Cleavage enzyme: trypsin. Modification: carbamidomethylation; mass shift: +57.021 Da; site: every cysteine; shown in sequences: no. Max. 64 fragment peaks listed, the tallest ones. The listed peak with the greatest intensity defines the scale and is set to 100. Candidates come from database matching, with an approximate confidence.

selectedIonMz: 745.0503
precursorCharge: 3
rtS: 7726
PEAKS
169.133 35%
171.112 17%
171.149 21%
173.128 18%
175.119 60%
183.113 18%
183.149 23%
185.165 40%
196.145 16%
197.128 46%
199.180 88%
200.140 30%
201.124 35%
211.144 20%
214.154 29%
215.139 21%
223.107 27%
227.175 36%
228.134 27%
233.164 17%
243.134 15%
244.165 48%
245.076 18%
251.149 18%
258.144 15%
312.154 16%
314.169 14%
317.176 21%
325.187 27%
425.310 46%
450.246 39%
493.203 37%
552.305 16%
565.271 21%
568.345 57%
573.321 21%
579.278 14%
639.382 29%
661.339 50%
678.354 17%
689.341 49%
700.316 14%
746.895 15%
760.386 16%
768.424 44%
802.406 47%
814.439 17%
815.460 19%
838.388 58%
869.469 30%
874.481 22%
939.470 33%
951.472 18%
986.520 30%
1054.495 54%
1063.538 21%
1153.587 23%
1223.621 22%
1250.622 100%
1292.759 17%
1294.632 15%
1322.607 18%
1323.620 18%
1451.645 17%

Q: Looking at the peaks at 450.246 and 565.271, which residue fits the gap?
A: They sit 115.025 apart, and that matches aspartate (D) (residue mass 115.027).

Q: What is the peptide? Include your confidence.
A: LIEALNKEENQLCIDFQR [confident]

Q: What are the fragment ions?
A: [(175.119, "y1"), (199.180, "a2"), (227.175, "b2"), (314.169, "int. IEA"), (450.246, "y3"), (565.271, "y4"), (661.339, "y5-NH3"), (678.354, "y5"), (838.388, "y6"), (939.470, "y15²⁺"), (951.472, "y7"), (1322.607, "y10"), (1323.620, "y10 13C"), (1451.645, "y11")]